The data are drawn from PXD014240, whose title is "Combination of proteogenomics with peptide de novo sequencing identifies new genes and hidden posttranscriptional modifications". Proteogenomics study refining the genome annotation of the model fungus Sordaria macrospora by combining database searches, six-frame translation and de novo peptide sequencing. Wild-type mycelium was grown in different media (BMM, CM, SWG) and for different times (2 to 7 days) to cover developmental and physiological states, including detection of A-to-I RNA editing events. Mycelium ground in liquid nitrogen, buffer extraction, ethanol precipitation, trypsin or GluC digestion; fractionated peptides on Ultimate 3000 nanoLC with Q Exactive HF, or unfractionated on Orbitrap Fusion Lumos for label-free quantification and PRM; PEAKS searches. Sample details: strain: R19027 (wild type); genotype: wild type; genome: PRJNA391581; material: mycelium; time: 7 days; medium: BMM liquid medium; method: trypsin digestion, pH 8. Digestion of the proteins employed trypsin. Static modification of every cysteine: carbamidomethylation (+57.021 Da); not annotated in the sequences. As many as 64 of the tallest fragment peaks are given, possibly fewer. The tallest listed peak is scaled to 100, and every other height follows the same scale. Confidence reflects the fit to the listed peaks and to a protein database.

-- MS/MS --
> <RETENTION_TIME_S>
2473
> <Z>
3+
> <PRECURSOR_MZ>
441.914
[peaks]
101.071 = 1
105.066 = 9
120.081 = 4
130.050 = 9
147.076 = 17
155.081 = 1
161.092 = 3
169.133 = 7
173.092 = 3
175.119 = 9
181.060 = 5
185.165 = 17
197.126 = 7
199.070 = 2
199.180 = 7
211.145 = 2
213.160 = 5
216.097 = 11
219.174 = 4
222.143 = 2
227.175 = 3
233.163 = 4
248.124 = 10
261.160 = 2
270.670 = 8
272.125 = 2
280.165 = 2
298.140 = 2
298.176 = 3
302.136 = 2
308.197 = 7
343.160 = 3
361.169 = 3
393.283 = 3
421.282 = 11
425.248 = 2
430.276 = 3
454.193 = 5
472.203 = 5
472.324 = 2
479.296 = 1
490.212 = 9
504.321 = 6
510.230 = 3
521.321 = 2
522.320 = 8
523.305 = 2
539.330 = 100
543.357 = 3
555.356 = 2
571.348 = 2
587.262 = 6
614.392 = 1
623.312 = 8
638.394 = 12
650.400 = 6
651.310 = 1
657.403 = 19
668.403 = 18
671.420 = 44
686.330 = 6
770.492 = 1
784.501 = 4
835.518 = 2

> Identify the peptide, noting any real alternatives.
TSTAEPVVPPGIR
P(correct): 99%

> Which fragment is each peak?
161.092 a2
175.119 y1
272.125 b3-H2O
298.140 int AEP
343.160 b4-H2O
361.169 b4
425.248 y4-NH3
472.203 b5-H2O
490.212 b5
539.330 y5
587.262 b6
638.394 y6
686.330 b7
Likely also present: VIGALVGVR/2 at m/z 442.29, with b2 213.160, y4 430.276, y5 543.357, y6 614.392, y7 671.420, y8 784.501